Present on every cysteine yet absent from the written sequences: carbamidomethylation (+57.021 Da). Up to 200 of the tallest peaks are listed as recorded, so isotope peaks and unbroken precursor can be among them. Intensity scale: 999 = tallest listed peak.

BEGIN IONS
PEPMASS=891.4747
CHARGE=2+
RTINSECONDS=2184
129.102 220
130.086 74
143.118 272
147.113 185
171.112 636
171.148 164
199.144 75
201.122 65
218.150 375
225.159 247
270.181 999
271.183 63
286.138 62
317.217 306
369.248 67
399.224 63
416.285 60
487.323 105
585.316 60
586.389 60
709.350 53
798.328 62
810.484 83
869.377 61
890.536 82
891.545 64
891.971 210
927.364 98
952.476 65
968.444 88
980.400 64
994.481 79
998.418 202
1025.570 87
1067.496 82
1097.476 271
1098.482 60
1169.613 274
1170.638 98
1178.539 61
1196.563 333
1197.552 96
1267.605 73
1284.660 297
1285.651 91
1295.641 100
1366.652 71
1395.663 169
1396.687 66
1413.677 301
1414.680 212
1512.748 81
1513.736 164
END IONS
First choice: GLVVEDGSSQSHVAVVAK
Confidence: very strong
Calculated monoisotopic mass: 1780.9319 Da
Mass error: +1.6 ppm
Matched intensity: 69%
Residues the ladder does not order: G1-L2, G7-S8, S9-Q10, S11-H12
Identified fragments: 147.11 (y1), 218.15 (y2), 317.22 (y3), 416.29 (y4), 487.32 (y5), 586.39 (y6), 810.48 (y8), 1025.57 (y10), 1169.61 (y12), 585.32 (y12++), 1284.66 (y13), 1413.68 (y14), 1512.75 (y15), 171.11 (b2), 270.18 (b3), 369.25 (b4), 1196.56 (b12), 1366.65 (b14), 129.10 (y1-H2O), 130.09 (y1-NH3), 201.12 (y2-NH3), 1395.66 (y14-H2O), 1178.54 (b12-H2O), 143.12 (a2), 171.15 (internal-VV-CO), 199.14 (internal-VV), 271.18 (b3 isotope), 1414.68 (y14 isotope)

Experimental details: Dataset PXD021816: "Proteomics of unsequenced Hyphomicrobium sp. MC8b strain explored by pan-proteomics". Organism of origin: Hyphomicrobium sp. MC8b. Differential label-free shotgun proteomics of the unsequenced dichloromethane-degrading bacterium Hyphomicrobium sp. MC8b grown with dichloromethane or methanol as sole carbon source (five biological replicates each in the study), searched against a pan-proteome database of 13 Hyphomicrobium genomes. The aim was to identify proteins needed for dichloromethane degradation, notably the DcmA dehalogenase. Cell pellets lysed in LDS buffer with bead beating; short SDS-PAGE, single gel band in-gel trypsin digestion; nanoLC C18 90-min gradient on Q Exactive HF, Top20 data-dependent HCD, label-free quantification. enzyme=trypsin. MS/MS acquired on Q Exactive HF.